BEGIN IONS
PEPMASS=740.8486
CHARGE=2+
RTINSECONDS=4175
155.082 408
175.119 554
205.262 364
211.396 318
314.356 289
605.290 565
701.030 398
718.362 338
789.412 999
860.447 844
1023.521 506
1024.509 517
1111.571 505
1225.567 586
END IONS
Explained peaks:
175.119: y_1 +R
605.290: y_5
789.412: y_7 +AI
860.447: y_8 +A
1023.521: y_9 +Y
1225.567: y_11 +DS
155.082: b_2 +GP
Sequence: GPTDSYAAISEVDR (99%)
Modified residues: none
Bonds covered: 7 of 13
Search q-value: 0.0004
Neutral mass: 1479.683 Da
Termini: one end was not made by the enzyme

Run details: Derived from Mus musculus. Protease used: trypsin. Which instrument and fragmentation? Orbitrap Exploris 480 and HCD.